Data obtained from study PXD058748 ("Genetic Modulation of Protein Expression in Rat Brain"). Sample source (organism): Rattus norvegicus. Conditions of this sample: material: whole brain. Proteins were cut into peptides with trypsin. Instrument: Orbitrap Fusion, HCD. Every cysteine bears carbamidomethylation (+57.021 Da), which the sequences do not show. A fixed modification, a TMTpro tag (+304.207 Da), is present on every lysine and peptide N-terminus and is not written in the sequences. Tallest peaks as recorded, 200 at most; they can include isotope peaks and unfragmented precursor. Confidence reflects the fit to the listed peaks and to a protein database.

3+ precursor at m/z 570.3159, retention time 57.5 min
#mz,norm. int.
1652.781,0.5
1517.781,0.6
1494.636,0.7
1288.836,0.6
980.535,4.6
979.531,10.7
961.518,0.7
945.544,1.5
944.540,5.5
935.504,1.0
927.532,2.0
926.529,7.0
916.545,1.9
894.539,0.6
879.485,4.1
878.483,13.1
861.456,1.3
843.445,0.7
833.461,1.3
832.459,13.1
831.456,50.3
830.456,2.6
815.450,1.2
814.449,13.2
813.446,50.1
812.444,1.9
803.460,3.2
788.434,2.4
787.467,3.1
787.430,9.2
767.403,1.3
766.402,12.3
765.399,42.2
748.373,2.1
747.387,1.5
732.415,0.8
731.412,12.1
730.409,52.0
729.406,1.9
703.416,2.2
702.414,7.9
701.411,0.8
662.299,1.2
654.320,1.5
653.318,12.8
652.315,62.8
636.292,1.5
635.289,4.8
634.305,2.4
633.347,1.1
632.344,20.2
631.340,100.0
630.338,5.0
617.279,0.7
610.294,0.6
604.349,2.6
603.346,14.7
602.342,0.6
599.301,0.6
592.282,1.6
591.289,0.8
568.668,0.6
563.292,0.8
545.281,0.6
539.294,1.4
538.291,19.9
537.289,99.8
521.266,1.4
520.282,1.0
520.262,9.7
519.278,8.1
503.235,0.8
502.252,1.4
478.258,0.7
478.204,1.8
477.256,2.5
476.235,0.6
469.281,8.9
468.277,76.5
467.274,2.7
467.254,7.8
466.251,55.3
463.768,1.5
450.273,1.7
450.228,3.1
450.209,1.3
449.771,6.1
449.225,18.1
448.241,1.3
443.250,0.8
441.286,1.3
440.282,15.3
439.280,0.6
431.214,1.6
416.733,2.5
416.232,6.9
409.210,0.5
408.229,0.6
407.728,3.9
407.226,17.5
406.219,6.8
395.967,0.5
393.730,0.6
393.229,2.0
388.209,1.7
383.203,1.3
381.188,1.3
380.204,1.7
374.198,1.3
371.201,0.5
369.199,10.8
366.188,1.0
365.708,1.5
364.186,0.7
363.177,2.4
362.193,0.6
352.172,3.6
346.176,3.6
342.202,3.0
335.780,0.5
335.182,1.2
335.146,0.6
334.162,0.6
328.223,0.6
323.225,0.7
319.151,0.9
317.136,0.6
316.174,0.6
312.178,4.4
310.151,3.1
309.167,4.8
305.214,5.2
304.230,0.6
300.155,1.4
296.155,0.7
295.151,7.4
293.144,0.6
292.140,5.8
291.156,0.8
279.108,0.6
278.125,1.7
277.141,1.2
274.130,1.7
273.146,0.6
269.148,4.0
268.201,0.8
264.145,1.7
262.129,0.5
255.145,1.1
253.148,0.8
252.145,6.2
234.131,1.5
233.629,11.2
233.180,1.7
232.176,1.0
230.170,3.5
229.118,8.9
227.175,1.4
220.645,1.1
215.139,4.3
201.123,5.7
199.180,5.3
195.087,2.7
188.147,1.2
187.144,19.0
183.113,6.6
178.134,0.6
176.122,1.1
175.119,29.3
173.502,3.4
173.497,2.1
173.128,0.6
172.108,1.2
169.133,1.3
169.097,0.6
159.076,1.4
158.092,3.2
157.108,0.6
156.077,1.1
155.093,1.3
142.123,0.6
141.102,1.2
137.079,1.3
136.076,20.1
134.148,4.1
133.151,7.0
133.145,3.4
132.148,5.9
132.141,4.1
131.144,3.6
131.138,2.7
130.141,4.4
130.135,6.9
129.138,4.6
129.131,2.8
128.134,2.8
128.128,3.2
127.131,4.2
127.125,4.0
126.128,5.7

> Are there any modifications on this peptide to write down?
No, none.

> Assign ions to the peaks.
631.340: b2 | 537.289: y5 | 468.277: b1 | 652.315: y6 | 466.251: y4 | 730.409: b3 | 831.456: b4 | 813.446: b4-H2O | 765.399: y7 | 175.119: y1 | 632.344: b2+i | 136.076: imm(Y) | 538.291: y5+i | 187.144: internal TI-CO | 449.225: y4-NH3 | 440.282: a1 | 603.346: a2 | 814.449: b4-H2O+i | 832.459: b4+i | 878.483: y8 | 653.318: y6+i | 766.402: y7+i | 731.412: b3+i | 233.629: y4(2+) | 369.199: y3 | 979.531: y9 | 520.262: y5-NH3 | 229.118: internal ID | 469.281: b1+i | 702.414: a3 | 467.254: y4+i | 295.151: y2-NH3 | 926.529: b5-H2O | 133.151: tag reporter | 130.135: tag reporter | 183.113: internal VT-H2O | 132.148: tag reporter | 292.140: internal PGH | 201.123: internal VT | 126.128: tag reporter | 944.540: b5 | 199.180: internal II-CO | 305.214: cleaved tag | 635.289: y6-NH3 | 980.535: y9+i | 129.138: tag reporter | 312.178: y2 | 130.141: tag reporter | 215.139: internal TI | 127.131: tag reporter | 132.141: tag reporter | 134.148: tag reporter | 879.485: y8+i | 127.125: tag reporter | 269.148: y5(2+) | 346.176: internal YVT-H2O | 352.172: y3-NH3 | 131.144: tag reporter | 133.145: tag reporter | 803.460: a4 | 158.092: y1-NH3 | 128.128: tag reporter | 450.228: y4-NH3+i | 342.202: internal IID | 128.134: tag reporter | 129.131: tag reporter | 195.087: internal GH | 131.138: tag reporter | 604.349: a2+i | 363.177: internal APGH | 634.305: y6-H2O | 703.416: a3+i | 748.373: y7-NH3 | 927.532: b5-H2O+i | 916.545: a5 | 234.131: y4(2+)+i | 945.544: b5+i | 654.320: y6+2i | 636.292: y6-NH3+i | 747.387: y7-H2O | 539.294: y5+2i | 227.175: internal II | 521.266: y5-NH3+i | 300.155: internal IDA | 833.461: b4+2i | 441.286: a1+i | 374.198: y7-H2O(2+) | 448.241: y4-H2O | 383.203: y7(2+) | 767.403: y7+2i | 137.079: imm(Y)+i | 861.456: y8-NH3 | 815.450: b4-H2O+2i | 141.102: internal AP-CO | 188.147: internal TI-CO+i | 633.347: b2+2i | 176.122: y1+i | 443.250: internal TIID | 732.415: b3+2i | 364.186: internal YVT | 296.155: y2-NH3+i | 961.518: y9-H2O | 169.097: internal AP | 157.108: y1-H2O | 328.223: internal TII | 173.128: internal VT-CO | 293.144: internal PGH+i

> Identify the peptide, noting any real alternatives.
YYVTIIDAPGHR - 99%